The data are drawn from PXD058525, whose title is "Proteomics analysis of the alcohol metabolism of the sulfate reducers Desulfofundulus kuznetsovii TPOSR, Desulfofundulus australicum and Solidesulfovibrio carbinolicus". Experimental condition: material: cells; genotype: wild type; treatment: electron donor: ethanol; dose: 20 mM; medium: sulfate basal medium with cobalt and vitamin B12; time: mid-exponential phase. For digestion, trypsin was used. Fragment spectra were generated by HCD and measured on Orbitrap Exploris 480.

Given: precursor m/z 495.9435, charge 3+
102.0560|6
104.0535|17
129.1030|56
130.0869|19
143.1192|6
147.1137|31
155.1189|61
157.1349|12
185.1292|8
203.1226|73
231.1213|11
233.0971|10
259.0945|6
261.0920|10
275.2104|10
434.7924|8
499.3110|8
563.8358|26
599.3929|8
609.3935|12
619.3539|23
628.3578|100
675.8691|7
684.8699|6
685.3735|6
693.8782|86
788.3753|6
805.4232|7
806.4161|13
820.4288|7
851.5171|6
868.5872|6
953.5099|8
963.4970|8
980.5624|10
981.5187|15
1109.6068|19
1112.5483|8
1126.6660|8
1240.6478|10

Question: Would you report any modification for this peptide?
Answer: None.

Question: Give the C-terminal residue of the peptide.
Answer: Lysine (K).

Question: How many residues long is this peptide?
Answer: The peptide has 12 residues.

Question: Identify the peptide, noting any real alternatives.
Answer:
#1 VMEEEIRPNLKK | 0.99

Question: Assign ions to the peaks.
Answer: 102.0560 = E immonium; 104.0535 = M immonium; 129.1030 = y1-H2O; 130.0869 = y1-NH3; 147.1137 = y1; 203.1226 = a2; 233.0971 = internal ME-CO; 259.0945 = internal EE; 261.0920 = internal ME; 275.2104 = y2; 434.7924 = y7^2+; 499.3110 = y8^2+; 563.8358 = y9^2+; 599.3929 = y5; 619.3539 = y10-H2O^2+; 628.3578 = y10^2+; 684.8699 = y11-H2O^2+; 685.3735 = y11-H2O^2+ M+1; 693.8782 = y11^2+; 1126.6660 = y9